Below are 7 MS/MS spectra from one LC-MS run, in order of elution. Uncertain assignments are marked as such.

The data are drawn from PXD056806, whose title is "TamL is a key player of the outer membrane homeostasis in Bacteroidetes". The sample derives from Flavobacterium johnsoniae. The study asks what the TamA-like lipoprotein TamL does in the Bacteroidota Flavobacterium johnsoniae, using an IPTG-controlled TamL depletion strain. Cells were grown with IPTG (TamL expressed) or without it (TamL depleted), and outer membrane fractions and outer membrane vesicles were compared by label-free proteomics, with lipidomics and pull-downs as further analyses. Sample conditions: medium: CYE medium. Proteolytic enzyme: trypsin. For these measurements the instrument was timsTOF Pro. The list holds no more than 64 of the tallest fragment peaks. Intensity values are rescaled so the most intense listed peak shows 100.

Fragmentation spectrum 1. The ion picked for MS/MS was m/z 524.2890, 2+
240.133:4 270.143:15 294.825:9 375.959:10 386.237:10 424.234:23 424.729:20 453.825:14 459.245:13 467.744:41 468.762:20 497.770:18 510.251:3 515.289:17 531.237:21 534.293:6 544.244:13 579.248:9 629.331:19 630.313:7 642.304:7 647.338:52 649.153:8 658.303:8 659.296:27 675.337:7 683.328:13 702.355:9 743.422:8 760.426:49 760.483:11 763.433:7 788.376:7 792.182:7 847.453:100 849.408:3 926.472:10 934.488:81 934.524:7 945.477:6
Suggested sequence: ISSLNEKEK
Chance of being right: 0.95
Explained peaks:
y7 847.453
y8 934.488
y5 647.338
y6 760.426
y8(2+) 467.744
y7(2+) 424.234
y5-H2O 629.331
b5 515.289
b3-H2O 270.143
y3-H2O 386.237
y5-NH3 630.313

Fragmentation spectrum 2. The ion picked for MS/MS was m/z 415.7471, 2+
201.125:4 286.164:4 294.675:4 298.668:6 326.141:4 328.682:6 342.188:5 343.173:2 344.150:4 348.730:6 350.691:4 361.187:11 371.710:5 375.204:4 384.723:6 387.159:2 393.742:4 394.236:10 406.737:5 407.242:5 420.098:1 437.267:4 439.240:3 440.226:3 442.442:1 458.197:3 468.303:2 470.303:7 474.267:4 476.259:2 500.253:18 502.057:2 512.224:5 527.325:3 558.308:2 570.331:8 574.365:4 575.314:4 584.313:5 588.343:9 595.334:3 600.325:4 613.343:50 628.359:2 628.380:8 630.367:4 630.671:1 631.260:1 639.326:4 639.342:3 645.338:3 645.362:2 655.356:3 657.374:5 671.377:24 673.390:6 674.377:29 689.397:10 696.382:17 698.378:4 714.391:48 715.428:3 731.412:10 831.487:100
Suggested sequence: VTLRGER
Chance of being right: 0.50
Explained peaks:
y5-NH3 613.343
y6-NH3 714.391
y4-NH3 500.253
y3 361.187
y6 731.412
b4 470.303
precursor-H2O(2+) M+1 407.242
precursor-H2O(2+) 406.737
y5 630.367
b2 201.125
y3-NH3 344.150
b6-NH3 639.342
b5 527.325
y3-H2O 343.173

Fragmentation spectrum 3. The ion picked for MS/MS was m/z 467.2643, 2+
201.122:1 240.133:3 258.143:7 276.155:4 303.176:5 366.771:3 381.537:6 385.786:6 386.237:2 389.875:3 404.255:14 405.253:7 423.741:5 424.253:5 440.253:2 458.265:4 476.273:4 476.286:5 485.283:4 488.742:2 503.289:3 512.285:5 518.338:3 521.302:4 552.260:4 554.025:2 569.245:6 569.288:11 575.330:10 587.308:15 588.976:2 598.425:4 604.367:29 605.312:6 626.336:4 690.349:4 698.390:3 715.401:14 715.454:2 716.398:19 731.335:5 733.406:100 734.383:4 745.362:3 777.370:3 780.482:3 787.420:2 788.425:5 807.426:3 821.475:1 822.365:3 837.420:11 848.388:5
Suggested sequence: unknown

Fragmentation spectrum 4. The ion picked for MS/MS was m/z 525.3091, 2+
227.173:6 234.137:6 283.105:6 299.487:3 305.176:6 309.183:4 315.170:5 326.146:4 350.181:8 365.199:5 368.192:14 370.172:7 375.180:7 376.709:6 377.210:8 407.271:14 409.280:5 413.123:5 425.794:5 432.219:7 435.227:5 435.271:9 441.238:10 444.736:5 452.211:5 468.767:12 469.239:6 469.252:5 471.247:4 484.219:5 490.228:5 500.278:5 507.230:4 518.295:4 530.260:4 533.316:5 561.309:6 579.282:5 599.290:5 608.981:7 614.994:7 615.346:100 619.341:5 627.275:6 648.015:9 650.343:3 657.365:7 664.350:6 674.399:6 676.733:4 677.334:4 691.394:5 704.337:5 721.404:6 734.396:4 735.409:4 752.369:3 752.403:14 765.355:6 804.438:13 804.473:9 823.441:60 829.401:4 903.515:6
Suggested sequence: IIAFRNTSK
Chance of being right: 0.50
Explained peaks:
y7 823.441
y6 752.403
y6-NH3(2+) 368.192
y8(2+) 468.767
b2 227.173
b8 903.515
y6(2+) 376.709
y6-H2O 734.396

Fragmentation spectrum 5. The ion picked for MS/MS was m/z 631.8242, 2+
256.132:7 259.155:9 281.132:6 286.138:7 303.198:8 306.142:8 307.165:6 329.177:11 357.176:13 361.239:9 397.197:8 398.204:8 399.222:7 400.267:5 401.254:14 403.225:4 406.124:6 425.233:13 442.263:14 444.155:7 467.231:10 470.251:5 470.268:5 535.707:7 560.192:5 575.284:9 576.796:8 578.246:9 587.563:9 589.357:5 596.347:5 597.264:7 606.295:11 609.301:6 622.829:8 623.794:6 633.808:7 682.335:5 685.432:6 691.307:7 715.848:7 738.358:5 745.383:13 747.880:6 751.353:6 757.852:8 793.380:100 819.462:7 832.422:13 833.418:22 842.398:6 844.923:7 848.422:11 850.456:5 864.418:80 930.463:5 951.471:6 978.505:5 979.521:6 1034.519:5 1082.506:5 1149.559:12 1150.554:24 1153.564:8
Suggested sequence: unidentified

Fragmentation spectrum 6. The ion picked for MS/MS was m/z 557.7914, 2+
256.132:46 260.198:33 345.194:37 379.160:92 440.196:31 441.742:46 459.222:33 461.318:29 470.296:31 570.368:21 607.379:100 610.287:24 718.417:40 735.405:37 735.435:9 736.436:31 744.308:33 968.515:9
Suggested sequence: ESYQFSLLK
Chance of being right: 0.85
Explained peaks:
y5 607.379
SYQ internal 379.160
y6-NH3 718.417
y2 260.198
y6 735.435
y8-NH3 968.515

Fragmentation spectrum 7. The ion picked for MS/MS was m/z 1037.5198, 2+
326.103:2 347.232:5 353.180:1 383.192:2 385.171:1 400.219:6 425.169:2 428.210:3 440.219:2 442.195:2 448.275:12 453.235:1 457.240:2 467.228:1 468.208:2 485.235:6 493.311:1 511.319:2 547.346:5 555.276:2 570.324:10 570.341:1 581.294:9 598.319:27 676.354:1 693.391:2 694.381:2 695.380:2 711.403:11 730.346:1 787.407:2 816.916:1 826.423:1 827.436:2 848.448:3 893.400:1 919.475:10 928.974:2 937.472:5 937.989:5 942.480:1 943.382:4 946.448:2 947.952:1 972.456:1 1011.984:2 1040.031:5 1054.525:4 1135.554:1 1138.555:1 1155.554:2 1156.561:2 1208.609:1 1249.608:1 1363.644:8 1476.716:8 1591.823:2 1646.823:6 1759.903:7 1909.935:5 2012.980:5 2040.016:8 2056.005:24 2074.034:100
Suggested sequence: no reliable match